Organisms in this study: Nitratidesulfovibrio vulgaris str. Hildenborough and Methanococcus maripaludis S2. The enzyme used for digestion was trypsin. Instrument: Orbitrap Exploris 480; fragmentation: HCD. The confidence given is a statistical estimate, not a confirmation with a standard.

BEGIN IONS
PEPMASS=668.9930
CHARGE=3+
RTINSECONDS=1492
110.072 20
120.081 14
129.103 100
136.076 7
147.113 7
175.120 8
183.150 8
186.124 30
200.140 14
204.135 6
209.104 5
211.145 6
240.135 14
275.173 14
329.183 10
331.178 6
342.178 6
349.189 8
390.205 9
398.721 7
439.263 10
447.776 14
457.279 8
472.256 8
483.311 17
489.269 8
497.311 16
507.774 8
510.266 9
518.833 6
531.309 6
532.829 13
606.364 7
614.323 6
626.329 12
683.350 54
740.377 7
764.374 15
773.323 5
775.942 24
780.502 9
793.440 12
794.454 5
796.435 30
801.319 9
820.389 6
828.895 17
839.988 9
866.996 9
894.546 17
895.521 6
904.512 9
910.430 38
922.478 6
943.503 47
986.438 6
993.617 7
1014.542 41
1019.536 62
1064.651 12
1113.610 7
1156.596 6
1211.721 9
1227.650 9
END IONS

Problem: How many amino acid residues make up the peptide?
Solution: The peptide has 17 residues.

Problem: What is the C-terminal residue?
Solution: Residue: arginine (R).

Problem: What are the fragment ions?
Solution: 175.120 = y1 | 531.309 = y4 | 793.440 = y6 | 922.478 = y7 | 1019.536 = y8 | 1156.596 = y9 | 614.323 = y10^2 | 764.374 = y13^2 | 828.895 = y14^2 | 910.430 = y15^2 | 186.124 = b2 | 349.189 = b3 | 986.438 = b9 | 820.389 = y14-17^2 | 331.178 = b3-18 | 110.072 = Imm-H | 136.076 = Imm-Y

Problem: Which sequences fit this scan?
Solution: GKYEANDAHPEYVGWLR, confident, 99%